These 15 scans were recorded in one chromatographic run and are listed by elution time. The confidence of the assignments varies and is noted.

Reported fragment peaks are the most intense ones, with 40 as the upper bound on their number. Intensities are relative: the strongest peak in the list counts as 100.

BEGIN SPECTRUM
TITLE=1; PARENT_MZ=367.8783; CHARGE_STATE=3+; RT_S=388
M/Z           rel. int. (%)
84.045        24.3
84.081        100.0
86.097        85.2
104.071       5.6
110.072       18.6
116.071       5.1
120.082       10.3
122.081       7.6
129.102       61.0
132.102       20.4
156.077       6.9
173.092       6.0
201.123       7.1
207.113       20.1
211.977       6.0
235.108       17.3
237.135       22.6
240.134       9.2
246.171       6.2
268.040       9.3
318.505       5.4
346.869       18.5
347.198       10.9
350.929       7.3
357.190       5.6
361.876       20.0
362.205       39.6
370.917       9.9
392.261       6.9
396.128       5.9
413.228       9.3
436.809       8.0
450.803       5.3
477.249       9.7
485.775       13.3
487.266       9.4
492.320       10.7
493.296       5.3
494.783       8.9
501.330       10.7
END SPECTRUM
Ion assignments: nothing assigned
Proposed peptide: unassigned

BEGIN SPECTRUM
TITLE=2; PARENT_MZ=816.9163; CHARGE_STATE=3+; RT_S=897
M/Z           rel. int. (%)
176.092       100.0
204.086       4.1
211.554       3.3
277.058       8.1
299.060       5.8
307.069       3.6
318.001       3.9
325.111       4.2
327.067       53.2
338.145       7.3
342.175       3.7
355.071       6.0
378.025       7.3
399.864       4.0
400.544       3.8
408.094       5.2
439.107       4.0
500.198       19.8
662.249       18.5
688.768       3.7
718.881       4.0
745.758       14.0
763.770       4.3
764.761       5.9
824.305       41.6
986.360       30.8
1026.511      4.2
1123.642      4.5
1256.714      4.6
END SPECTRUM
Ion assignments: nothing assigned
Proposed peptide: unidentified

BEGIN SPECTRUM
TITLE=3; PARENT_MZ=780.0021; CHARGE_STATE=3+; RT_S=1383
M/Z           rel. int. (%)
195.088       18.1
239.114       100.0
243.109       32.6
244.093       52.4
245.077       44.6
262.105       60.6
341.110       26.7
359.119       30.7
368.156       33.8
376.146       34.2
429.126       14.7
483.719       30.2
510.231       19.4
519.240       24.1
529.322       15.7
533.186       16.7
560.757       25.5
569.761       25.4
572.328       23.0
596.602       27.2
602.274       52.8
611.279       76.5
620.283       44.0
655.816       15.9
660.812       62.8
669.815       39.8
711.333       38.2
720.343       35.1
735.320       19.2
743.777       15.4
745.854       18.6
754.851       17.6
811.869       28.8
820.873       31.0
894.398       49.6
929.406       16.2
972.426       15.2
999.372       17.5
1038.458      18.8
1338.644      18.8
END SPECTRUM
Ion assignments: nothing assigned
Proposed peptide: no peptide assigned

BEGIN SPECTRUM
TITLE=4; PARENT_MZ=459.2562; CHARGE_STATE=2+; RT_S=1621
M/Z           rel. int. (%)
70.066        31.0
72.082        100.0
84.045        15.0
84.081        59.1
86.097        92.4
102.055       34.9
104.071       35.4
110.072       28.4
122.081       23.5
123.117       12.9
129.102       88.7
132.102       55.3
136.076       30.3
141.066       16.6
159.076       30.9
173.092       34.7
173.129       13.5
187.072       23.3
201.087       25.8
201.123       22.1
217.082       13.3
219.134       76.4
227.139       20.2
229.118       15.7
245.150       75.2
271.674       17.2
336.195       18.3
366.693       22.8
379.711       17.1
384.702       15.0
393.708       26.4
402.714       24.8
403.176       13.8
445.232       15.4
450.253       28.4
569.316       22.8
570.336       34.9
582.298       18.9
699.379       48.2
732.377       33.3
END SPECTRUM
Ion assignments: nothing assigned
Proposed peptide: no peptide assigned

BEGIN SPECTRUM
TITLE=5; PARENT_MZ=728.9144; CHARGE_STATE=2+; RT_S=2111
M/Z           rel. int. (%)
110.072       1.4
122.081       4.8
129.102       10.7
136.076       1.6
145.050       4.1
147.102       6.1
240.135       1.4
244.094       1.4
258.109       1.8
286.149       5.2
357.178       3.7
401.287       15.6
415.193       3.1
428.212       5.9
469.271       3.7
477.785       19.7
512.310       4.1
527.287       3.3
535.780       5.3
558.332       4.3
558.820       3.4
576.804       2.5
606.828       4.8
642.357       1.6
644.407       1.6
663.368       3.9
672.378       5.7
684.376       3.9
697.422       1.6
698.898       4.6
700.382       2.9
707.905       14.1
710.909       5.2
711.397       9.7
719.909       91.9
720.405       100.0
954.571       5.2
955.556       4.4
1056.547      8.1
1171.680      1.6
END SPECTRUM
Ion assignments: 401.287 y3 +RLL, 644.407 y5 +KD, 1171.680 y9, 286.149 b2 +RE, 415.193 b3 +E, 684.376 b5 +LR, 1056.547 b8 +EKD, 606.828 b9(2+) +R, 663.368 b10(2+) +L, 642.357 y10-NH3(2+), 719.909 precursor-H2O(2+), 720.405 precursor-NH3(2+)
Proposed peptide: REELREKDRLL
Est. probability: 95%

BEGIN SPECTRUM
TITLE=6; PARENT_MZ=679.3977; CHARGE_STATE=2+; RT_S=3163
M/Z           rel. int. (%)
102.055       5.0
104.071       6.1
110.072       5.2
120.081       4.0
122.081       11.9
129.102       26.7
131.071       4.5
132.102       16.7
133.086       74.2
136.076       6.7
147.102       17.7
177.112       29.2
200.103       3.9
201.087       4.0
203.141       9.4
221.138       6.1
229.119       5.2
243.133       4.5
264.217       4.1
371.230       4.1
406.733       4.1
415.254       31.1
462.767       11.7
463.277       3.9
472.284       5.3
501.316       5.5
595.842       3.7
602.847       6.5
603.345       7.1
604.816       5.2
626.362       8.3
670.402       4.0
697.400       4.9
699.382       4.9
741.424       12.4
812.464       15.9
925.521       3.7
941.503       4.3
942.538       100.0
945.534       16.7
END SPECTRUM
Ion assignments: nothing assigned
Proposed peptide: no peptide assigned

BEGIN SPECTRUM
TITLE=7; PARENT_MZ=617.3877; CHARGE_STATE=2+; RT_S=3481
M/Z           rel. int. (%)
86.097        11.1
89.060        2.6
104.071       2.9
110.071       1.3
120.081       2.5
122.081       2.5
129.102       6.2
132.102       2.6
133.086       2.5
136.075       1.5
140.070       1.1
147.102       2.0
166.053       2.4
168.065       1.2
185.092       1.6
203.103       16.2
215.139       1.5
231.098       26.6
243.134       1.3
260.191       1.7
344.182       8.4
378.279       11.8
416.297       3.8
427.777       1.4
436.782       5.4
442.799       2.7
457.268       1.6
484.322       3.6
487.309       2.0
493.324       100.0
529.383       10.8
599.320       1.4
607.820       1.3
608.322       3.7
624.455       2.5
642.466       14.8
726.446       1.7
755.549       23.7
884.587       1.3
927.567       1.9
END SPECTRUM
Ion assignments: nothing assigned
Proposed peptide: unknown

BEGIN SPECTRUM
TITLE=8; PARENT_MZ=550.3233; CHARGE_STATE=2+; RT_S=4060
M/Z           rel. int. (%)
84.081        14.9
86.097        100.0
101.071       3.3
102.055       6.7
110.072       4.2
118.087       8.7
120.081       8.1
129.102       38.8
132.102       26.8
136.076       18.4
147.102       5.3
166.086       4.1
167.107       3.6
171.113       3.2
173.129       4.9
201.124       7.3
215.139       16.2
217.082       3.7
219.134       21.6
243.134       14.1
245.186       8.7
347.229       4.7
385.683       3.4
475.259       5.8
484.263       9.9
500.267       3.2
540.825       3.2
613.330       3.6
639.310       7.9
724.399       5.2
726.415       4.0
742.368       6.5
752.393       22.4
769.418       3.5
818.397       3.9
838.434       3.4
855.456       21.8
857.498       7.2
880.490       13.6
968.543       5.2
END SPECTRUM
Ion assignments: 132.102 y1 +L, 245.186 y2 +L, 857.498 y8, 243.134 b2 +LE, 742.368 b7, 855.456 b8 +L, 968.543 b9 +L, 838.434 b8-NH3, 215.139 a2, 84.081 imm K-NH3, 86.097 imm L/I, 102.055 imm E
Proposed peptide: LENEKGALLL
Est. probability: 70%
Close rivals: LEALWELLL (confidence 10%)

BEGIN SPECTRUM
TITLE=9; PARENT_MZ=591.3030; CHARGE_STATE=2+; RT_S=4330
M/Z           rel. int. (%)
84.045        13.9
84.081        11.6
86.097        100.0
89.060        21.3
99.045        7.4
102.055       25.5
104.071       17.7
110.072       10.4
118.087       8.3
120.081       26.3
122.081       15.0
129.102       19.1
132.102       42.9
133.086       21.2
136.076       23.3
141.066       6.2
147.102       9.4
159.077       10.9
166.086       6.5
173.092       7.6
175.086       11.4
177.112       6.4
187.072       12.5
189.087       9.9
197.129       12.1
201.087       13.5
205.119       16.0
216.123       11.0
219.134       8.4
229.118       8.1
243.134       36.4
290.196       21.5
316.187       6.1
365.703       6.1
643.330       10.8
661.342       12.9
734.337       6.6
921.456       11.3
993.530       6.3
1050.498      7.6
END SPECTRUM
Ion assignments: nothing assigned
Proposed peptide: no peptide assigned

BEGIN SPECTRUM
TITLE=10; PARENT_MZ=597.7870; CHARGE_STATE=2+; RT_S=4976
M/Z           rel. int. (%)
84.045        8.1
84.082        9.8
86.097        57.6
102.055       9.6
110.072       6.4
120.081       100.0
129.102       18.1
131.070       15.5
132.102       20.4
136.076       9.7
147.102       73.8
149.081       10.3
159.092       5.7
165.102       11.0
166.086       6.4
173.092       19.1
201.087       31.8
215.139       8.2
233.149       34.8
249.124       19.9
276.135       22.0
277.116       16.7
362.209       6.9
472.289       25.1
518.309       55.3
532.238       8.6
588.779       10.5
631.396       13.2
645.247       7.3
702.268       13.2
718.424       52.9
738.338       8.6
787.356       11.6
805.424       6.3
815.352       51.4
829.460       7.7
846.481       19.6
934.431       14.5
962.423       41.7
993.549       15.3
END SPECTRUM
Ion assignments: 132.102 y1 +L, 233.149 y2 +T, 645.247 b5, 702.268 b6 +G, 815.352 b7 +L, 962.423 b8 +F, 532.238 b9(2+) +T, 215.139 y2-H2O, 362.209 y3-H2O, 787.356 a7, 934.431 a8, 588.779 precursor-H2O(2+), 249.124 FT internal, 84.045 imm E-H2O, 86.097 imm L/I, 102.055 imm E, 120.081 imm F
Proposed peptide: REDEDGLFTL
Est. probability: 95%

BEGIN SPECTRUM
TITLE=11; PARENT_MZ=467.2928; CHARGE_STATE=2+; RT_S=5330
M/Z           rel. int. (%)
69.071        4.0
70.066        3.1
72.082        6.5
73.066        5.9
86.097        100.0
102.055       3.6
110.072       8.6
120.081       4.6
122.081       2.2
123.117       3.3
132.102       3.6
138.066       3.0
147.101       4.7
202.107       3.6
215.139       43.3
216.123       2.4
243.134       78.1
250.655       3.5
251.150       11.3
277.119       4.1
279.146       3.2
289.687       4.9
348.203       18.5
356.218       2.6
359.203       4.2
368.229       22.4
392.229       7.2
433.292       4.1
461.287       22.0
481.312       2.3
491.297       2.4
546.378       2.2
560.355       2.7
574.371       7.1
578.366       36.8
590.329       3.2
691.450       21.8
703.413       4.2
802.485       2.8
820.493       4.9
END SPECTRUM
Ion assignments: 368.229 y3 +HIV, 481.312 y4 +I, 578.366 y5 +P, 289.687 y5(2+), 691.450 y6 +I, 820.493 y7 +E, 243.134 b2 +IE, 356.218 b3 +I, 703.413 b6 +PIH, 802.485 y7-H2O, 215.139 a2, 251.150 IH internal, 348.203 PIH internal, 461.287 IPIH internal, 70.066 imm P, 72.082 imm V, 86.097 imm L/I, 102.055 imm E, 110.072 imm H
Proposed peptide: IEIPIHIV
Est. probability: 98%

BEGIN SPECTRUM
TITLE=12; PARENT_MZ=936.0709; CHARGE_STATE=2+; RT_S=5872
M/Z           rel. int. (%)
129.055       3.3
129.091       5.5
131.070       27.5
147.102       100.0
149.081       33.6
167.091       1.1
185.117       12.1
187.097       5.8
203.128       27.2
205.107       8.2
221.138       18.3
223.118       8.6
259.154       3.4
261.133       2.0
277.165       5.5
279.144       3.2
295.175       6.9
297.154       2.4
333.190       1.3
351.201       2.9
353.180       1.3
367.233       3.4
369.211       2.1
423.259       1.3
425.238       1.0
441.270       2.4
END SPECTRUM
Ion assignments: nothing assigned
Proposed peptide: none found

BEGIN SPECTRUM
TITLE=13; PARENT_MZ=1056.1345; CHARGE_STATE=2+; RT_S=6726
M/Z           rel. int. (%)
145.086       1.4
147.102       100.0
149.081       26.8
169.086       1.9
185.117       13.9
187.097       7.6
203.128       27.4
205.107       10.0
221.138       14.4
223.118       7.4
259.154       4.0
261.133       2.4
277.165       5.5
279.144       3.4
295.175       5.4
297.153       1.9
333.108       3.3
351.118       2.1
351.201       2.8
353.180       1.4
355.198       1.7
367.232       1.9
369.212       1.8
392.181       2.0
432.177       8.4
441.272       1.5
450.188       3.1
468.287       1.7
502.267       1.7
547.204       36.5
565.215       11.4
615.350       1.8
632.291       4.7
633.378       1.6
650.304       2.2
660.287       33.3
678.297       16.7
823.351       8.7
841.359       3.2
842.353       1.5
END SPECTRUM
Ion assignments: nothing assigned
Proposed peptide: no peptide assigned

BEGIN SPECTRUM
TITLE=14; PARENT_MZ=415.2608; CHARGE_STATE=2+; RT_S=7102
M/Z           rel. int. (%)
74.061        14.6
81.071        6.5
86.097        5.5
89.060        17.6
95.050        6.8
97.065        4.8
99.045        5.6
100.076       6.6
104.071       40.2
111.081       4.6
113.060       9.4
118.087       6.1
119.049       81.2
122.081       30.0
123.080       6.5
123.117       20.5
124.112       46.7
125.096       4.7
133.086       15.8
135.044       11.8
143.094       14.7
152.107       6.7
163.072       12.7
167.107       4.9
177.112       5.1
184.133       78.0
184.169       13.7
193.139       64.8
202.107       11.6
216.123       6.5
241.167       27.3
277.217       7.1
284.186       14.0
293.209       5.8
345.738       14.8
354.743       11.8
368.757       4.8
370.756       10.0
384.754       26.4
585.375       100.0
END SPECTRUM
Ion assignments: nothing assigned
Proposed peptide: no confident match

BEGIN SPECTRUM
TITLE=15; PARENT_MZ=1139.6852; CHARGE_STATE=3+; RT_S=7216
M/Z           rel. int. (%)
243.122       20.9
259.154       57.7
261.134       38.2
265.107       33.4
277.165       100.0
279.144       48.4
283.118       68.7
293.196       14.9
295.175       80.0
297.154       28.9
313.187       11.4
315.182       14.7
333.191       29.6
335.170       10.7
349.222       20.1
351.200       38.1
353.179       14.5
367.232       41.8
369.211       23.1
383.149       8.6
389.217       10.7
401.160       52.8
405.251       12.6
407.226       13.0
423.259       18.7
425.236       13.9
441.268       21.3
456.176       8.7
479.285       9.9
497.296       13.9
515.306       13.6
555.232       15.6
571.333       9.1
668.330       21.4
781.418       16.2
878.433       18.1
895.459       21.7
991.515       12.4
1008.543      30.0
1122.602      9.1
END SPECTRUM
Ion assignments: nothing assigned
Proposed peptide: none found

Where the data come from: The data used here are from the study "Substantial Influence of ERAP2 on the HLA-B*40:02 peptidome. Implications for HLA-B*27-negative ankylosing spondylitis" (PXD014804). The sample was obtained from Homo sapiens. Experimental condition: strain: HMy2.C1R transfected with HLA-B*40:02; material: B lymphoblastoid cells; extract: HLA class I-bound peptides (W6/32 immunoaffinity, acid elution). Digestion protocol: none (no protease). Acquisition details: instrument Q Exactive, fragmentation HCD.